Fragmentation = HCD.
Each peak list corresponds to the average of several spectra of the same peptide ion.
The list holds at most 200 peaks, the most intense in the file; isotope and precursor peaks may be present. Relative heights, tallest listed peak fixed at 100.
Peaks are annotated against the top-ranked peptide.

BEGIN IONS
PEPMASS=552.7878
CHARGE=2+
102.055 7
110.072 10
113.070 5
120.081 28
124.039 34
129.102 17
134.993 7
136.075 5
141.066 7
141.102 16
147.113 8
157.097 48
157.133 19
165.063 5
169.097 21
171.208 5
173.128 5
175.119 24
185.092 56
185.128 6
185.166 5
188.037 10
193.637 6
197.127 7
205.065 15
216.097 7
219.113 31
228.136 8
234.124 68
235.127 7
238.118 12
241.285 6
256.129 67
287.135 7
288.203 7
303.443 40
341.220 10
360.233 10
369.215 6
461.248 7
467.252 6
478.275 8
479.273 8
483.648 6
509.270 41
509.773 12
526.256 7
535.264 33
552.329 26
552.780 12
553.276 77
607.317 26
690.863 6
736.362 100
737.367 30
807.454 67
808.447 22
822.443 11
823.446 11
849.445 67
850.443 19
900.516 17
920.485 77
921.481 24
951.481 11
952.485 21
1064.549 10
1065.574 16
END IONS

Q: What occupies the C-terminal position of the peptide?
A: R = arginine.

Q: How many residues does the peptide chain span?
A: Length: 9 residues.

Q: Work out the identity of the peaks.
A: y1 +R at 175.119; y2 +L at 288.203; y3 +W(+3.99) at 478.275; y4 +E at 607.317; y5 +E at 736.362; y6 +I at 849.445; y7 +A at 920.485; y8(2+) +P at 509.270; b2 +SP at 185.092; b3 +A at 256.129; b4 +I at 369.215; y3-NH3 at 461.248; b3-H2O at 238.118; a2 at 157.097; a3 at 228.136; a4 at 341.220; prec(2+) at 552.780; PA-CO internal at 141.102; AI-CO internal at 157.133; PA internal at 169.097; AI internal at 185.128; E immonium at 102.055; y8(2+) 13C at 509.773; y5 13C at 737.367; y6 13C at 850.443; y7 13C at 921.481

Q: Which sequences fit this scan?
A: {"SPAIEEW(+3.99)LR": 0.99}

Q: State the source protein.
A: Glutaredoxin 2 (grxB, P0AC59), residues 83 to 91.

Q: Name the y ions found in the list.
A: y1, y2, y3, y4, y5, y6, y7 and y8.